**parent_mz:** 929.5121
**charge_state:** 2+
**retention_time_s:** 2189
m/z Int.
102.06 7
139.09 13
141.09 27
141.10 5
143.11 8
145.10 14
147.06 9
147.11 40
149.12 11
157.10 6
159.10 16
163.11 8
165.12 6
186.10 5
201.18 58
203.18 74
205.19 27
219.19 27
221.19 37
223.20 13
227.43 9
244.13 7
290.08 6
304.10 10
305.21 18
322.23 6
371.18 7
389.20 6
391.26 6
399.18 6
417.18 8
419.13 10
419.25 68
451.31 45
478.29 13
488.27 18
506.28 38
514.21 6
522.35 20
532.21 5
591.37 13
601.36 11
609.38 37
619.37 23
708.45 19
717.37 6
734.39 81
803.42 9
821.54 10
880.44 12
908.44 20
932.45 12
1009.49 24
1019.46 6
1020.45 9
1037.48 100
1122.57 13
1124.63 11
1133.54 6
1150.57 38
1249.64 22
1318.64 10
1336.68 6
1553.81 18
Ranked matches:
1. [iTRAQ8plex]-NSLDC[Propionamide]EIVSAK[iTRAQ8plex] [90%]
Theoretical neutral mass: 1857.0127 Da; Backbone bonds with an ion: 10 of 10; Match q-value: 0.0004; Order not shown by the fragments: none
Peak identities: 102.06 immonium E, 290.08 internal DC[Propionamide], 304.10 internal C[Propionamide]E, 305.21 cleaved tag, 391.26 a1, 417.18 internal C[Propionamide]EI, 419.25 b1, 451.31 y1, 478.29 a2, 488.27 b2-H2O, 506.28 b2, 522.35 y2, 532.21 internal LDC[Propionamide]E, 591.37 a3, 601.36 b3-H2O, 609.38 y3, 619.37 b3, 708.45 y4, 717.37 b4-NH3, 734.39 b4, 821.54 y5, 908.44 b5, 1009.49 a6, 1019.46 b6-H2O, 1020.45 b6-NH3, 1037.48 b6, 1122.57 a7, 1124.63 y7, 1133.54 b7-NH3, 1150.57 b7, 1249.64 b8, 1318.64 b9-H2O, 1336.68 b9

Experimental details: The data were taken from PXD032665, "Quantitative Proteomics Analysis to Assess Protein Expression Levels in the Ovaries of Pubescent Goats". Sample source (organism): Capra hircus. Recorded for this sample: strain: Anhui white goat; material: ovary; itraq mix: prepubertal and pubertal ovaries. Protein cleavage by trypsin. MS used: Q Exactive HF.